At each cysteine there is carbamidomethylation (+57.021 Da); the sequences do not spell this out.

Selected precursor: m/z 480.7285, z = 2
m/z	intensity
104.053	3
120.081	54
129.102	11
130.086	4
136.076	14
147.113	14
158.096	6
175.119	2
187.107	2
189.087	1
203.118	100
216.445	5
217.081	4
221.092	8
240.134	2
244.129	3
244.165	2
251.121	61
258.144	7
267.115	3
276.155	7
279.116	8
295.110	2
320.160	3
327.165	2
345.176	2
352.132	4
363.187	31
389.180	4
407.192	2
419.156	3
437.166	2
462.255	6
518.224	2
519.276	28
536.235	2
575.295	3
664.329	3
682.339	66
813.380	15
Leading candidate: FMYGVSEK
Assignment confidence: secure, 99%
Runners-up: -
Mods: none | Elemental formula: C44H65N9O13S | Calculated monoisotopic mass: 959.4423 Da | Matched intensity: 73% | Cleavages seen: 7 of 7
Explained peaks: 682.339 -> y6; 251.121 -> a2; 120.081 -> immonium F; 363.187 -> y3; 519.276 -> y5; 813.380 -> y7; 136.076 -> immonium Y; 147.113 -> y1; 129.102 -> y1-18; 221.092 -> YG internal; 279.116 -> b2; 258.144 -> y2-18; 276.155 -> y2; 462.255 -> y4; 130.086 -> y1-17; 217.081 -> SE internal; 352.132 -> MYG internal; 104.053 -> immonium M; 320.160 -> YGV internal; 664.329 -> y6-18; 244.129 -> GVS internal; 267.115 -> MY-28 internal; 345.176 -> y3-18; 295.110 -> MY internal; 407.192 -> y7(2+); 187.107 -> VS internal; 189.087 -> SE-28 internal

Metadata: The peptides come from proteins digested with trypsin.